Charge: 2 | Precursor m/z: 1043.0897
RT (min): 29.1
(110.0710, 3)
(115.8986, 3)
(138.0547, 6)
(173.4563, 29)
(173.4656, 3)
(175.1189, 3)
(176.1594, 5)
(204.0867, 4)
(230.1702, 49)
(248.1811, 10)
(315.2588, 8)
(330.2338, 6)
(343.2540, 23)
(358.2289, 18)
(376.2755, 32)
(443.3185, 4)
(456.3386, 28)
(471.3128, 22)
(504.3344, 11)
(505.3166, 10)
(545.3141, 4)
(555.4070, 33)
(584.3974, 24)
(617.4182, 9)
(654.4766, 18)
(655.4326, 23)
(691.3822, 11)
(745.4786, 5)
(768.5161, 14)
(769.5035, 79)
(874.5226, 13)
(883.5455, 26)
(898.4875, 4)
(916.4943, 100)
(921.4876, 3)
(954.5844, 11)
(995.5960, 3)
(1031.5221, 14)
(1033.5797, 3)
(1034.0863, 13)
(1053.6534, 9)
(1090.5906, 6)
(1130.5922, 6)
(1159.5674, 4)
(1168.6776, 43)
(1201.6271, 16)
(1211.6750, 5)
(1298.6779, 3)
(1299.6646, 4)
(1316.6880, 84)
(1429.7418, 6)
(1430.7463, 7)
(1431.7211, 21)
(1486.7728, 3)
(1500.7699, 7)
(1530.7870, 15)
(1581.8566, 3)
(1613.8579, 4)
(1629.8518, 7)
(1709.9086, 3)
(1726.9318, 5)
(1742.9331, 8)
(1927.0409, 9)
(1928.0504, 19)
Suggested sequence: [TMT6plex]-LLVVDPETDEQLQK[TMT6plex], 90%
PTMs: a TMT 6/10/11-plex tag on the N-terminus and a TMT 6/10/11-plex tag on K14
Elemental formula: C87[13C]8H159N19[15N]2O30
Precursor error: -5.9 ppm
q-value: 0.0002
Protein: Na(+)/H(+) exchange regulatory cofactor NHE-RF1 (NHERF1, O14745)
Location: 88-101
Protein's organism: Homo sapiens
Neutral mass: 2084.165 Da
Residues whose order the peaks leave open: P6-E7, T8-D9
Peak identities: 1316.6880: y9, 769.5035: b5, 230.1702: tag ion, 555.4070: b3, 376.2755: y1, 456.3386: b2, 343.2540: b1, 1431.7211: y10, 654.4766: b4, 1201.6271: y8-H2O, 1530.7870: y11, 1034.0863: parent-H2O++, 874.5226: y5, 504.3344: y2, 617.4182: y3, 1742.9331: y13, 315.2588: a1, 1629.8518: y12, 1090.5906: y7, 745.4786: y4, 1211.6750: b9, 1299.6646: y9-NH3, 995.5960: b7, 1581.8566: b12, 1298.6779: y9-H2O, 1709.9086: b13

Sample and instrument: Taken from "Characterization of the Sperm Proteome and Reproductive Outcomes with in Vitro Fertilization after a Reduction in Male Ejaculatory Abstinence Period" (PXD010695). The sample analysed here came from Homo sapiens. Protease used: trypsin. Run on Orbitrap Fusion, fragmented with HCD.